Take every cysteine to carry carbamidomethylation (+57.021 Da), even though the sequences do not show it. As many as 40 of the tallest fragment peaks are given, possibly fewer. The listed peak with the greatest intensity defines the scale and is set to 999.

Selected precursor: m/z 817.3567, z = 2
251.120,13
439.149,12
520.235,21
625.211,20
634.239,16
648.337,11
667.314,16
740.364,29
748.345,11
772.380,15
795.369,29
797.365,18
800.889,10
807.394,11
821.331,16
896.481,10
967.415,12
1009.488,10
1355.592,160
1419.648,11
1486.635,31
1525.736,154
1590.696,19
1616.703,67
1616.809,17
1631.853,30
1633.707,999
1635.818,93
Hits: {"FMCGEK(hib)QFSEER": "90%"}
PTMs: hydroxyisobutyrylation on K6 | Monoisotopic mass: 1632.6912 Da | Share of listed intensity explained: 72% | Bonds covered: 7 of 11 | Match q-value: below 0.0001 | Residues whose order the peaks leave open: G4-E5, S9-R12
Explained peaks: 1633.707 p, 1355.592 y10, 1486.635 y11, 795.369 y6, 520.235 y4, 625.211 b5, 821.331 b6-H2O, 667.314 y5, 251.120 a2, 439.149 b3, 967.415 b7, 1009.488 y7

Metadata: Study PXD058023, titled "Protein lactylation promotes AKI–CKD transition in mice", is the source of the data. The sample is from Mus musculus. Sample details: material: kidney. The protease used was trypsin. Spectrometer: timsTOF Pro. Peaks come from MaxQuant's processed lists, in which most multiply charged fragments are given as 1+.